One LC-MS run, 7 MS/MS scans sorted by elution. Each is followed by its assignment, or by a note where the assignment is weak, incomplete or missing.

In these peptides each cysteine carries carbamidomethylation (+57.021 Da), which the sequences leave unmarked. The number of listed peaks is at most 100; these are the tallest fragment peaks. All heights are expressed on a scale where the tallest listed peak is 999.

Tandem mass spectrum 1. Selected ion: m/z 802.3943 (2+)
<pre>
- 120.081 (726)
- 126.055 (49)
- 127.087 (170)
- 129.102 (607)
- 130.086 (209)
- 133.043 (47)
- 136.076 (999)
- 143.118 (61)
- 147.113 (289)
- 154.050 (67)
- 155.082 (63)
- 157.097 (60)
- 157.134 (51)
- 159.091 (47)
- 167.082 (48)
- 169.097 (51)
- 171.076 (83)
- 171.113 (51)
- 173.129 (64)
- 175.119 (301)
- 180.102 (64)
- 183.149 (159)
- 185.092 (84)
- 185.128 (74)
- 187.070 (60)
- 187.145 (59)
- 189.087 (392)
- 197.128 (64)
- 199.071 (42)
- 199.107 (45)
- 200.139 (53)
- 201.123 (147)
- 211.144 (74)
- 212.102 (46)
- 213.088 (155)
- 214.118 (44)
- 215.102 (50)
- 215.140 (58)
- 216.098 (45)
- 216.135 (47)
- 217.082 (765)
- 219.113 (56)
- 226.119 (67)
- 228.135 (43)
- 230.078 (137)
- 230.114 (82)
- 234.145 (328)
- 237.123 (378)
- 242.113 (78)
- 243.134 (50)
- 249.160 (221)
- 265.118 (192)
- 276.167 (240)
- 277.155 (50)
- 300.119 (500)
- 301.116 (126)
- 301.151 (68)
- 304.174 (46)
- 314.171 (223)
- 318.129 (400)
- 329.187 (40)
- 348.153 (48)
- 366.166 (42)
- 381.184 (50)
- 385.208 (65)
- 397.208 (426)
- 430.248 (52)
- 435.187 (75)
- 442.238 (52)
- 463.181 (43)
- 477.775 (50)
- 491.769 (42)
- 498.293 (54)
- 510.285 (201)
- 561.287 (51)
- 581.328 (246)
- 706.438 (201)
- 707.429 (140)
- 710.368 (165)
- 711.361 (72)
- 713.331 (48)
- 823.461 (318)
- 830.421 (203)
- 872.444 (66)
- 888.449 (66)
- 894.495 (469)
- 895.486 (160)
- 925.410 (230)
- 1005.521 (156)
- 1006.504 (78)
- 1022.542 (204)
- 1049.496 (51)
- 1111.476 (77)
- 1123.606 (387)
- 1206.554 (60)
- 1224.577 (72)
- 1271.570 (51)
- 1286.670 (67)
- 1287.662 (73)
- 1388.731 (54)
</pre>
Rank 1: SETYTQALEALYSK - almost certain
Molecular formula: C71H110N16O26; Error: -2.3 ppm; Backbone bonds with an ion: 12 of 13
Interpreted peaks:
| m/z | ion |
|---|---|
| 147.11 | y1 |
| 234.15 | y2 |
| 397.21 | y3 |
| 510.29 | y4 |
| 581.33 | y5 |
| 710.37 | y6 |
| 823.46 | y7 |
| 894.50 | y8 |
| 1022.54 | y9 |
| 1123.61 | y10 |
| 1286.67 | y11 |
| 217.08 | b2 |
| 318.13 | b3 |
| 129.10 | y1-18 |
| 130.09 | y1-17 |
| 216.14 | y2-18 |
| 1005.52 | y9-17 |
| 199.07 | b2-18 |
| 300.12 | b3-18 |
| 463.18 | b4-18 |
| 189.09 | a2 |
| 157.13 | int AL-28 |
| 185.13 | int AL |
| 212.10 | int TQ-18 |
| 215.14 | int LE-28 |
| 230.11 | int TQ |
| 237.12 | int TY-28 |
| 243.13 | int LE |
| 249.16 | int LY-28 |
| 265.12 | int TY |
| 277.16 | int LY |
| 301.15 | int TQA |
| 314.17 | int ALE |
| 348.15 | int TYT-18 |
| 366.17 | int TYT |
| 385.21 | int ALEA |
| 136.08 | imm. Y |

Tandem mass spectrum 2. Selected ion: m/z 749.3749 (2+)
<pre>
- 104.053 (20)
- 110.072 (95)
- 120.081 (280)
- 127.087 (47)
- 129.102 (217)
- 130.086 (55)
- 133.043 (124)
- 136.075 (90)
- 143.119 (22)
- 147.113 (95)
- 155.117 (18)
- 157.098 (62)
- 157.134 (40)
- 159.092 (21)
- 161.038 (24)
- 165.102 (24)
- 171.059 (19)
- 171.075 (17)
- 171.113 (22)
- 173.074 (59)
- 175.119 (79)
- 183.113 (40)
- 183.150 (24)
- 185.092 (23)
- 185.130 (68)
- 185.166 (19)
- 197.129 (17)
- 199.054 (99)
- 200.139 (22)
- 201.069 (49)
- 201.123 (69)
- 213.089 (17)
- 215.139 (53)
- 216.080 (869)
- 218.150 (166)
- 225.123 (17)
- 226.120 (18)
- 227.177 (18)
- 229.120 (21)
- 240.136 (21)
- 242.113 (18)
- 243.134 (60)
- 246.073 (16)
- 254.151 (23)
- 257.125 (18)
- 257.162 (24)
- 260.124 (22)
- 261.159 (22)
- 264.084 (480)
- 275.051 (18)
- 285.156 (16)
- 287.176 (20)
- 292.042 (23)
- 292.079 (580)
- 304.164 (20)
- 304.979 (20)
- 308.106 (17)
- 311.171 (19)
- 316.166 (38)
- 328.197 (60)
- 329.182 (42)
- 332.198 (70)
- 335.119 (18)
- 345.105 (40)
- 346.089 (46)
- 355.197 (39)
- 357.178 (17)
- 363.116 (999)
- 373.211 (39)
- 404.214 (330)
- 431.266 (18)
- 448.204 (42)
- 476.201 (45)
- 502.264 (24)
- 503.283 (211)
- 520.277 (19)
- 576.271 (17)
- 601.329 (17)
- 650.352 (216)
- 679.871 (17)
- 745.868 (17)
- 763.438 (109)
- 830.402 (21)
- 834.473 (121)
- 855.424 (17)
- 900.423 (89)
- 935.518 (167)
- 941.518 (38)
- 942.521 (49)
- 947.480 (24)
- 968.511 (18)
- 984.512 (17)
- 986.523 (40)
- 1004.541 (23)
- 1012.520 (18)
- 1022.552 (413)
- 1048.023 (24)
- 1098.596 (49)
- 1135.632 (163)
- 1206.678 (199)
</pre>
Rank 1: CMALSTALFVGEAK - almost certain
Molecular formula: C65H108N16O20S2; Error: -1.0 ppm; Backbone bonds with an ion: 11 of 13; From protein: methylmalonate-semialdehyde dehydrogenase (CoA acylating) (DPMN_094828, A0A9D4L5R8)
Interpreted peaks:
| m/z | ion |
|---|---|
| 147.11 | y1 |
| 218.15 | y2 |
| 404.21 | y4 |
| 503.28 | y5 |
| 650.35 | y6 |
| 763.44 | y7 |
| 834.47 | y8 |
| 935.52 | y9 |
| 1022.55 | y10 |
| 1135.63 | y11 |
| 1206.68 | y12 |
| 292.08 | b2 |
| 363.12 | b3 |
| 476.20 | b4 |
| 129.10 | y1-18 |
| 130.09 | y1-17 |
| 200.14 | y2-18 |
| 201.12 | y2-17 |
| 329.18 | y3-18 |
| 1004.54 | y10-18 |
| 345.11 | b3-18 |
| 133.04 | a1 |
| 264.08 | a2 |
| 335.12 | a3 |
| 448.20 | a4 |
| 157.10 | int VG |
| 157.13 | int AL-28 |
| 185.13 | int AL |
| 242.11 | int STA-18 |
| 260.12 | int STA |
| 261.16 | int LF |
| 304.16 | int FVG |
| 316.17 | int MAL |
| 332.20 | int ALF |
| 357.18 | int VGEA |
| 373.21 | int ALST |
| 431.27 | int ALFV |
| 104.05 | imm. M |
| 120.08 | imm. F |

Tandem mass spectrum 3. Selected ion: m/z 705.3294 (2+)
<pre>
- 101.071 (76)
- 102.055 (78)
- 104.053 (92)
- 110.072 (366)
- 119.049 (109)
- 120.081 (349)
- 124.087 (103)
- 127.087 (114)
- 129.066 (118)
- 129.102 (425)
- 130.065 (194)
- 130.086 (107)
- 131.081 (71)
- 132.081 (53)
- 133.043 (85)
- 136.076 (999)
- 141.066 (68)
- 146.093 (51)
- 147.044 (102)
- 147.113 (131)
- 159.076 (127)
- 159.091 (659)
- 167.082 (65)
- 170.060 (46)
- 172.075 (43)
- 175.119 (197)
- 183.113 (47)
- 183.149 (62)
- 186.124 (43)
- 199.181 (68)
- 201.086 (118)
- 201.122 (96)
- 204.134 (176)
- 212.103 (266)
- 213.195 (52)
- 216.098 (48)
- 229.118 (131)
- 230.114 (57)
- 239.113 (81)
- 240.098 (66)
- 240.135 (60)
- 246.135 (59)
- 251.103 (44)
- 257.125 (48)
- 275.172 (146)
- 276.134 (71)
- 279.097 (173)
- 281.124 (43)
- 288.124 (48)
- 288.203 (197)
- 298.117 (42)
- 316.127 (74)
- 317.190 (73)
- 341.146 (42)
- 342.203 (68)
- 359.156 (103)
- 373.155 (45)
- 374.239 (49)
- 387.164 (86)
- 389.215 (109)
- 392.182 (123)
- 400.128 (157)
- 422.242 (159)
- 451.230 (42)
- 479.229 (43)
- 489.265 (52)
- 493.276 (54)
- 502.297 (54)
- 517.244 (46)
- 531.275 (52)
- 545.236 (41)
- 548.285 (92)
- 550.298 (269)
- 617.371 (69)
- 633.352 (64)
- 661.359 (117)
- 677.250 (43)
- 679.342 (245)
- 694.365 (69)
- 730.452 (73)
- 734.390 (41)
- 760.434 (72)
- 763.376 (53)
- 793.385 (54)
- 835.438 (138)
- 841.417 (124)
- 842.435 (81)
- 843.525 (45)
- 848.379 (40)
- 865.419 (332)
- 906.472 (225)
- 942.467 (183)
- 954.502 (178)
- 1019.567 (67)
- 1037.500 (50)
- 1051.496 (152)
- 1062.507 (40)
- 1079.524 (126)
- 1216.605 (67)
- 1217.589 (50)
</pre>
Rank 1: ASAEWWEGAFAGK - almost certain
Molecular formula: C66H88N16O19; Error: +2.2 ppm; Backbone bonds with an ion: 11 of 12; From protein: SLIT-ROBO Rho GTPase activating protein (DPMN_005057, A0A9D4MSH6)
Interpreted peaks:
| m/z | ion |
|---|---|
| 147.11 | y1 |
| 204.13 | y2 |
| 275.17 | y3 |
| 422.24 | y4 |
| 493.28 | y5 |
| 550.30 | y6 |
| 679.34 | y7 |
| 865.42 | y8 |
| 1051.50 | y9 |
| 159.08 | b2 |
| 230.11 | b3 |
| 359.16 | b4 |
| 545.24 | b5 |
| 129.10 | y1-18 |
| 130.09 | y1-17 |
| 186.12 | y2-18 |
| 517.24 | y9-18^2+ |
| 141.07 | b2-18 |
| 212.10 | b3-18 |
| 341.15 | b4-18 |
| 131.08 | a2 |
| 276.13 | int GAF |
| 387.16 | int AEW |
| 102.06 | imm. E |
| 120.08 | imm. F |
| 159.09 | imm. W |

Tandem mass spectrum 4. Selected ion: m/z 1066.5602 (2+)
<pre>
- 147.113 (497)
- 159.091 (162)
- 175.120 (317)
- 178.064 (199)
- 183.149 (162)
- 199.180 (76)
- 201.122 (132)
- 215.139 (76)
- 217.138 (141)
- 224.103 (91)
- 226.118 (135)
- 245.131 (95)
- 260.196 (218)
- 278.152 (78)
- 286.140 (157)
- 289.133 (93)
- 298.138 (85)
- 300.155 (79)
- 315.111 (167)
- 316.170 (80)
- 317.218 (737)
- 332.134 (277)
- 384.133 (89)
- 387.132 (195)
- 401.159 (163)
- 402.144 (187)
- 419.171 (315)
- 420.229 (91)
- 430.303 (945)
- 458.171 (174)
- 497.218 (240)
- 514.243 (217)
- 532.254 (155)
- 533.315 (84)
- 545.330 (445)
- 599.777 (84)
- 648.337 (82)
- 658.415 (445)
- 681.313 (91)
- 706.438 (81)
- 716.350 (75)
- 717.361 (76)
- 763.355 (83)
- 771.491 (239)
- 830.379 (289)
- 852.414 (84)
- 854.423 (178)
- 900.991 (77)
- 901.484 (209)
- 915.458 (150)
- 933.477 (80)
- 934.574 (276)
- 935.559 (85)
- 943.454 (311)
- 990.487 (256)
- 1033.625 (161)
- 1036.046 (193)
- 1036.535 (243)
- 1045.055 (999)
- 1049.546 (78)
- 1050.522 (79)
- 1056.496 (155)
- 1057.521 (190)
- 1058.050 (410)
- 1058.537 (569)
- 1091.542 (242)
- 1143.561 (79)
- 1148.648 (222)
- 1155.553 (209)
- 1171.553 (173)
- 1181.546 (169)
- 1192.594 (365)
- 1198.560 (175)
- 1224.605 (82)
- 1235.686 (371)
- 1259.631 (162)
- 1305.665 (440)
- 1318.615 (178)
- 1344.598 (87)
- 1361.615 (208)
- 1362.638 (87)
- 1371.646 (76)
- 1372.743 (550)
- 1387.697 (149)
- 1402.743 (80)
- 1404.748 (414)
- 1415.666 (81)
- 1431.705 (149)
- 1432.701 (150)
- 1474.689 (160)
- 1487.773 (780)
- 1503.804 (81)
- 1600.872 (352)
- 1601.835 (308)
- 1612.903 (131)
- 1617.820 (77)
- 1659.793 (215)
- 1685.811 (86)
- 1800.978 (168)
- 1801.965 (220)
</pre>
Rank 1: IMAAGANVVLTTGGIDDLCLK - almost certain
Molecular formula: C91H158N24O30S2; Error: +1.9 ppm; Backbone bonds with an ion: 16 of 20; From protein: T-complex protein 1 subunit alpha (DPMN_102628, A0A9D4LJC9)
Interpreted peaks:
| m/z | ion |
|---|---|
| 147.11 | y1 |
| 260.20 | y2 |
| 420.23 | y3 |
| 533.32 | y4 |
| 648.34 | y5 |
| 763.36 | y6 |
| 933.48 | y8 |
| 990.49 | y9 |
| 1091.54 | y10 |
| 1192.59 | y11 |
| 1305.67 | y12 |
| 1404.75 | y13 |
| 1503.80 | y14 |
| 1617.82 | y15 |
| 245.13 | b2 |
| 316.17 | b3 |
| 915.46 | y8-18 |
| 1387.70 | y13-17 |
| 217.14 | a2 |
| 1058.05 | precursor-17^2+ |

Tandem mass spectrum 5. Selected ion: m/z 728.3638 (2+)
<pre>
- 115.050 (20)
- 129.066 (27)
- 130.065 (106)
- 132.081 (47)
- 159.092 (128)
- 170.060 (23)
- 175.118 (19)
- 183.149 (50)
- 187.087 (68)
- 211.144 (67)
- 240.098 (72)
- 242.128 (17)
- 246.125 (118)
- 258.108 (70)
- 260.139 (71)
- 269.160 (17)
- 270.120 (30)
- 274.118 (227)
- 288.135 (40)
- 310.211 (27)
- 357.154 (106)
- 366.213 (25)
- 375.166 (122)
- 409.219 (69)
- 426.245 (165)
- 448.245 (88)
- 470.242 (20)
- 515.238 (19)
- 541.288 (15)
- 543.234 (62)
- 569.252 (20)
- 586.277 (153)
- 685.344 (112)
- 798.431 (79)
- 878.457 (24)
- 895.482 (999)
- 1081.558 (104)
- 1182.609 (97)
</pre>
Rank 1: SWTWPLVCPPGR - almost certain
Molecular formula: C68H98N18O16S; Error: +0.1 ppm; Backbone bonds with an ion: 8 of 11
Interpreted peaks:
| m/z | ion |
|---|---|
| 175.12 | y1 |
| 426.25 | y4 |
| 586.28 | y5 |
| 685.34 | y6 |
| 798.43 | y7 |
| 895.48 | y8 |
| 448.25 | y8^2+ |
| 1081.56 | y9 |
| 541.29 | y9^2+ |
| 1182.61 | y10 |
| 274.12 | b2 |
| 375.17 | b3 |
| 409.22 | y4-17 |
| 569.25 | y5-17 |
| 878.46 | y8-17 |
| 357.15 | b3-18 |
| 543.23 | b4-18 |
| 246.13 | a2 |
| 183.15 | int PL-28 |
| 211.14 | int PL |
| 260.14 | int WT-28 |
| 288.14 | int WT |
| 310.21 | int PLV |
| 470.24 | int PLVC |
| 159.09 | imm. W |

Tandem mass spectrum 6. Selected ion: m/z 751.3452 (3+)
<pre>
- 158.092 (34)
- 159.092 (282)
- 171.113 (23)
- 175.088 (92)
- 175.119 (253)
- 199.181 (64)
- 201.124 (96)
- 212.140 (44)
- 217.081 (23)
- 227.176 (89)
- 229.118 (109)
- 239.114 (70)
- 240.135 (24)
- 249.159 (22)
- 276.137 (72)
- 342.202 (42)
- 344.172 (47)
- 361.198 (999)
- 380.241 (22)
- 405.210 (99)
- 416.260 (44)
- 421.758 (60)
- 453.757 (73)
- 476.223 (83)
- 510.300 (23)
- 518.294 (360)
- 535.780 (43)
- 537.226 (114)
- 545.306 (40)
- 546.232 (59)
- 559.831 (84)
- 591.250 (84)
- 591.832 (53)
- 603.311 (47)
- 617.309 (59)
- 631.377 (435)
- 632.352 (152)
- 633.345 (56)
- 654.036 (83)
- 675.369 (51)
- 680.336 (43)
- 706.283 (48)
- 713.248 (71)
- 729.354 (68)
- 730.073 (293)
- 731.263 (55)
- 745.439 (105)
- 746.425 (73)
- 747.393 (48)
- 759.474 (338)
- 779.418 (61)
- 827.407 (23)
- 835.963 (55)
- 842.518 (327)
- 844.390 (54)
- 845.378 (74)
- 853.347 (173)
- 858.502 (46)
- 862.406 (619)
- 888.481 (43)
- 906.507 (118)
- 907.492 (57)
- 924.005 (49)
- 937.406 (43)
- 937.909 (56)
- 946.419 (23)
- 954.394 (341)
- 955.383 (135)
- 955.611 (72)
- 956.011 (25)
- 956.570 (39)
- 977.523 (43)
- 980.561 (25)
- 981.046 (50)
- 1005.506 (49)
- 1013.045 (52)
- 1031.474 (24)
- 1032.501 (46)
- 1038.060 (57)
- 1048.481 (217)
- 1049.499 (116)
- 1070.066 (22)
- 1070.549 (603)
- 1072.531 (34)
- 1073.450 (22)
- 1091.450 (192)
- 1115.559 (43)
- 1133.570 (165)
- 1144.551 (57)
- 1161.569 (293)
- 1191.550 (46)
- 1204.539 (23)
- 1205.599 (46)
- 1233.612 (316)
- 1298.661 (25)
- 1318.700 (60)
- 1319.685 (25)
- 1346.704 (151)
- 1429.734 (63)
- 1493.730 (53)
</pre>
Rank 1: QRDLFSDWLHTFDDDWR - almost certain
Molecular formula: C102H138N28O31; Error: +2.4 ppm; Backbone bonds with an ion: 10 of 16; From protein: SHSP domain-containing protein (DPMN_089062, A0A9D4KV85)
Interpreted peaks:
| m/z | ion |
|---|---|
| 175.12 | y1 |
| 361.20 | y2 |
| 476.22 | y3 |
| 591.25 | y4 |
| 706.28 | y5 |
| 853.35 | y6 |
| 954.39 | y7 |
| 1091.45 | y8 |
| 546.23 | y8^2+ |
| 1204.54 | y9 |
| 862.41 | b7 |
| 1048.48 | b8 |
| 1161.57 | b9 |
| 946.42 | b15^2+ |
| 158.09 | y1-17 |
| 344.17 | y2-17 |
| 1073.45 | y8-18 |
| 537.23 | y8-18^2+ |
| 844.39 | b7-18 |
| 845.38 | b7-17 |
| 1144.55 | b9-17 |
| 937.41 | b15-18^2+ |
| 937.91 | b15-17^2+ |
| 1133.57 | a9 |
| 159.09 | imm. W |

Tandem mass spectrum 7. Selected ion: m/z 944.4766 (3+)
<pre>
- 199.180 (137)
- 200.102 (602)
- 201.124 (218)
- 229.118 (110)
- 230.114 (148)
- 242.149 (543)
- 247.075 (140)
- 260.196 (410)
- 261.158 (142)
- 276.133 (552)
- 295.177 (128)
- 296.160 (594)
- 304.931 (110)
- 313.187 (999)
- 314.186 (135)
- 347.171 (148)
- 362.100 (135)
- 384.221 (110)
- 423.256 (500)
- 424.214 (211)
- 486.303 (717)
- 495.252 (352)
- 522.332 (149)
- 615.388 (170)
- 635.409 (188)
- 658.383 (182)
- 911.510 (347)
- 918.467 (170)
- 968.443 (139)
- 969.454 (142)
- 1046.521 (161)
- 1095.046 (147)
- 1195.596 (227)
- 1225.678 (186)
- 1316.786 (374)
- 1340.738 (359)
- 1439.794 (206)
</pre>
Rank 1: QALQAIDMDANGYVDWKEFLVYLK via the M+1 peak - more likely than not; alternatively QALQALDMDADGYVDWKEFLVYLK - less likely
More than one sequence is compatible with the scan.
Interpreted peaks (first sequence):
| m/z | ion |
|---|---|
| 260.20 | y2 |
| 423.26 | y3 |
| 522.33 | y4 |
| 635.41 | y5 |
| 911.51 | y7 |
| 1225.68 | y9 |
| 1340.74 | y10 |
| 1439.79 | y11 |
| 1195.60 | y20^2+ |
| 200.10 | b2 |
| 313.19 | b3 |
| 295.18 | b3-18 |
| 296.16 | b3-17 |
| 424.21 | b4-17 |
| 495.25 | b5-17 |
| 968.44 | b9-18 |
| 969.45 | b9-17 |
| 201.12 | int ID-28 |
| 229.12 | int ID |
| 242.15 | int LQ |
| 247.08 | int DM |
| 261.16 | int FL |
| 362.10 | int DMD |
| 384.22 | int ALQA |

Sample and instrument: Sample species: Dreissena polymorpha. Digestion was done with trypsin. The data come from Q Exactive.